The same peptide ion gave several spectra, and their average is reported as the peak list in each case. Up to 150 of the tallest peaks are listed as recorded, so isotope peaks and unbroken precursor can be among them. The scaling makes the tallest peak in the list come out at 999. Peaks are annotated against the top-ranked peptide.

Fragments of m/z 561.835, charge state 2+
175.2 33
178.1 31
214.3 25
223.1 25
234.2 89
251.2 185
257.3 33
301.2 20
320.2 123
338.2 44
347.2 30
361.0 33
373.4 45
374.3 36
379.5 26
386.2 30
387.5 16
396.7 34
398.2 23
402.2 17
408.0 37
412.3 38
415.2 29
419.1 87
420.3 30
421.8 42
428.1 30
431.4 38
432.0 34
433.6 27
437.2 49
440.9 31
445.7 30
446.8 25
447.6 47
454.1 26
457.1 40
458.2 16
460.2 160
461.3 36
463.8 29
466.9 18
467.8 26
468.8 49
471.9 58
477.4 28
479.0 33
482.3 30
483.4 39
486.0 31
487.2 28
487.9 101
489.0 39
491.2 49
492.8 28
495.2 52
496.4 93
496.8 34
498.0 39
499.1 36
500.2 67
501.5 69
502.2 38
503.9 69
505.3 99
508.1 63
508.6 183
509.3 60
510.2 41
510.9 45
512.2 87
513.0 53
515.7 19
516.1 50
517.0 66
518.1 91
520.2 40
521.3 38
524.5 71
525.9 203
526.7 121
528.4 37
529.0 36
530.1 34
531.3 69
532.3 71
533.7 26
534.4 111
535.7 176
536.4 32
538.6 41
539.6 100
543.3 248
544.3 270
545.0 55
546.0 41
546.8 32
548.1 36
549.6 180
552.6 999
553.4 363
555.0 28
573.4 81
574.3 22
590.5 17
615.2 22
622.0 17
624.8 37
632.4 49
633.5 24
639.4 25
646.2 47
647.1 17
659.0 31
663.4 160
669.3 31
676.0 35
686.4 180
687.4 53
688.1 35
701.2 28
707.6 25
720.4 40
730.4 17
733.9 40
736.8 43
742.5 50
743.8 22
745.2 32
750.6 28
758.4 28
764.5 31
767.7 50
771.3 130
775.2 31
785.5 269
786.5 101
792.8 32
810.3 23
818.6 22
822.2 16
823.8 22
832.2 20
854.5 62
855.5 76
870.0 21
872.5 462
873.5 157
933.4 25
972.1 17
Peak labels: y1 +R 175.2 | y4 +SPT 460.2 | y5 +L 573.4 | y6 +I 686.4 | y7 +V 785.5 | y8 +S 872.5 | y9^2 +H 505.3 | b2 +IH 251.2 | b3 +S 338.2 | b4 +V 437.2 | b6 +IL 663.4 | y8-H2O 854.5 | y9-H2O^2 496.4 | b3-H2O 320.2 | b5-H2O 532.3 | a2 223.1 | prec-H2O^2 552.6 | y4 13C 461.3 | y5 13C 574.3 | y6 13C 687.4 | y7 13C 786.5 | y8 13C 873.5
Best match: IHSVILSPTR (very strong)
Modified residues: none; Formula: C50H87N15O14; Calculated mass: 1121.6557 Da; Explained intensity: 35%; Bond coverage: 7 of 9; Protein match: ATP-dependent RNA helicase mss116, mitochondrial (mss116, O13622); Taxon: Schizosaccharomyces pombe; Order not shown by the fragments: S7-T9

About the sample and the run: Organism: Schizosaccharomyces pombe. The spectra were recorded with CID fragmentation. Low-resolution MS/MS; allow 0.5 m/z on fragment masses.